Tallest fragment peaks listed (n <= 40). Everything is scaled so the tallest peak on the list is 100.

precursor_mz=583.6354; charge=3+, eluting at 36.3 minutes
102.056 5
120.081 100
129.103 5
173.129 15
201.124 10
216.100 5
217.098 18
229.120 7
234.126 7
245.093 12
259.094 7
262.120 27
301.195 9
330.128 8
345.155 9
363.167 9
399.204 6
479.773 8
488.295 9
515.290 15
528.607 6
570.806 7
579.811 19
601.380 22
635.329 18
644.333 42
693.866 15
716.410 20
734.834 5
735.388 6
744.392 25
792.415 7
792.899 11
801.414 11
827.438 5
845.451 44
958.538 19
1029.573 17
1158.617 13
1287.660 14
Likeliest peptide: FNTVEEAIEDIRQGK (confidence 99%)
Formula: C75H121N21O27 | Mass error: +5.9 ppm | Share of listed intensity explained: 93% | Source protein: Riboflavin biosynthesis protein RibBA (ribBA, A0A1M6KFX9) | Position in protein: 5-19
Interpreted peaks: 488.30 y(4), 601.38 y(5), 301.20 y(5)++, 716.41 y(6), 845.45 y(7), 958.54 y(8), 479.77 y(8)++, 1029.57 y(9), 515.29 y(9)++, 1158.62 y(10), 579.81 y(10)++, 1287.66 y(11), 644.33 y(11)++, 693.87 y(12)++, 744.39 y(13)++, 801.41 y(14)++, 262.12 b(2), 363.17 b(3), 129.10 y(1)-H2O, 827.44 y(7)-H2O, 570.81 y(10)-H2O++, 635.33 y(11)-H2O++, 735.39 y(13)-H2O++, 792.42 y(14)-H2O++, 245.09 b(2)-NH3, 345.16 b(3)-H2O, 234.13 a(2), 173.13 TV-CO internal, 201.12 TV internal, 216.10 NT internal, 229.12 VE internal, 259.09 EE internal, 330.13 EEA internal, 102.06 imm. E, 120.08 imm. F

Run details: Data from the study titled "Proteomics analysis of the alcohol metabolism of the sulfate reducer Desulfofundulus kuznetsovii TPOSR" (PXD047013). The origin of the sample is Desulfofundulus sp. TPOSR. Experimental condition: strain: TPOSR (DSM 110707); genome: GCF_011393055.1; material: cells; treatment: lactate (20 mM) as electron donor; time: mid-exponential phase. Proteins were digested with trypsin. Instrument: Orbitrap Exploris 480, HCD.